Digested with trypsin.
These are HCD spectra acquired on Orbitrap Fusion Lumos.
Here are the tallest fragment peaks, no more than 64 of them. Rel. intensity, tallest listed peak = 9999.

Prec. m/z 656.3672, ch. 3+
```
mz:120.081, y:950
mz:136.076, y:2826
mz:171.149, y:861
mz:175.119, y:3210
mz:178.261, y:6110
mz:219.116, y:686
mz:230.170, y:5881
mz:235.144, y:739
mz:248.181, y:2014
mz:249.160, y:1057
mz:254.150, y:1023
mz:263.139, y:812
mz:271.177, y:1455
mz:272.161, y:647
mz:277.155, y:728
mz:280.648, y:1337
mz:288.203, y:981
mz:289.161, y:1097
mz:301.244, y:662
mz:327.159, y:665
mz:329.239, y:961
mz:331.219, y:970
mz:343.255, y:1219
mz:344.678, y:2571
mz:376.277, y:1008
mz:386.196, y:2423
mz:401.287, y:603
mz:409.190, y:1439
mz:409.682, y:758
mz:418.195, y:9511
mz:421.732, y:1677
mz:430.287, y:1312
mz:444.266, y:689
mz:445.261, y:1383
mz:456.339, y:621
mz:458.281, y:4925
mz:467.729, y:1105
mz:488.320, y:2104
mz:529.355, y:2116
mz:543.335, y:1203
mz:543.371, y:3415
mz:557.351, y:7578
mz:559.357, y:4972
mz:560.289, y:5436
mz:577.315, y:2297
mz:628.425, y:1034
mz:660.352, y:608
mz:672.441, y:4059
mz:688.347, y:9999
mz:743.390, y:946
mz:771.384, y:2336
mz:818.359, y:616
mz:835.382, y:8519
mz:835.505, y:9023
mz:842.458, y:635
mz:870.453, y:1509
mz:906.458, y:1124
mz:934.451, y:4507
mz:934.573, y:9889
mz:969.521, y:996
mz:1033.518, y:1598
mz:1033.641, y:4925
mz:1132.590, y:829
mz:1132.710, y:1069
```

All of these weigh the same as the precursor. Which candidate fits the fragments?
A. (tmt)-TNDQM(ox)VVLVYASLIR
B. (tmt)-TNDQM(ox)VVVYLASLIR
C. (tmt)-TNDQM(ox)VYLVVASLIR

B - (tmt)-TNDQM(ox)VVVYLASLIR.

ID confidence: confident, 99%
Fragment ions:
136.076: Imm-Y
175.119: y1
230.170: cleaved tag
235.144: int(VY-CO)
249.160: int(YL-CO)
254.150: int(LAS-H2O)
263.139: int(VY)
271.177: y2-NH3
272.161: int(LAS)
277.155: int(YL)
288.203: y2
331.219: b1
401.287: y3
445.261: b2
488.320: y4
559.357: y5
560.289: b3
660.352: a4
672.441: y6
688.347: b4
771.384: b5-CH4SO
818.359: b5-NH3
835.382: b5
835.505: y7
870.453: b6-CH4SO
906.458: a6
934.451: b6
934.573: y8
969.521: b7-CH4SO
1033.518: b7
1033.641: y9
1132.590: b8
1132.710: y10